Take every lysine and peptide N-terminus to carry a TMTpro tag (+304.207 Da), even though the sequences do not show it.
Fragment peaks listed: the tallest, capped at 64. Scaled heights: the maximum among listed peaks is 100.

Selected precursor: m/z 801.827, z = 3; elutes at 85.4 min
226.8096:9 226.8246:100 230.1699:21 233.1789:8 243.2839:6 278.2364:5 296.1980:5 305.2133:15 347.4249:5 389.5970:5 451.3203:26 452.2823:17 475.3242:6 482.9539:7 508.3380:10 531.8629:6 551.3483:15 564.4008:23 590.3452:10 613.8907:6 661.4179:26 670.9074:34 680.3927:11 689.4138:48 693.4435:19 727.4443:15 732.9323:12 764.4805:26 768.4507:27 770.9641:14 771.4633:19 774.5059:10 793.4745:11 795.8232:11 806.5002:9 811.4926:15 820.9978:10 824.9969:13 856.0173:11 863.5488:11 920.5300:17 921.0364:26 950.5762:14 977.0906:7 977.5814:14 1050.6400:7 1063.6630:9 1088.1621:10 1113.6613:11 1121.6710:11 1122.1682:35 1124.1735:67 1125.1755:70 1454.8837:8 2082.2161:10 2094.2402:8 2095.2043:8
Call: FVEIKDLSVAELK
Assignment confidence: 0.99
Close rivals: none
PTMs: only the fixed ones
Chemical formula: C93[13C]21H190N18[15N]6O30
Intensity explained: 41%
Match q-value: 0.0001
From protein: Large ribosomal subunit protein uL29 (rpmC, Q6MJ22)
Position in protein: 3-15
Organism: Bdellovibrio bacteriovorus
Precursor neutral mass: 2402.459 Da
Peak assignments:
whole tag: 305.2133
y1+: 451.3203
b1+: 452.2823
b2+: 551.3483
y2+: 564.4008
int. IKD: 661.4179
b6++: 670.9074
b3+: 680.3927
y3+: 693.4435
b7++: 727.4443
y4+: 764.4805
b8++: 770.9641
b8++ M+1: 771.4633
int. VEIK: 774.5059
b4+: 793.4745
parent-H2O+++: 795.8232
b9-H2O++: 811.4926
b10++: 856.0173
y5+: 863.5488
b11++: 920.5300
b11++ M+1: 921.0364
y6+: 950.5762
b12++: 977.0906
y7+: 1063.6630

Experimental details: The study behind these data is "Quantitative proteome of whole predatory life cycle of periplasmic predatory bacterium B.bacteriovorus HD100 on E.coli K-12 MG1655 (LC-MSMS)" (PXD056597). Biological source: Bdellovibrio bacteriovorus HD100. Recorded for this sample: strain: HD100 and K-12 MG1655; material: cell pellet; genotype: wild type; medium: Ca/HEPES buffer. The protease here was trypsin. Spectra were acquired on Orbitrap Fusion Lumos.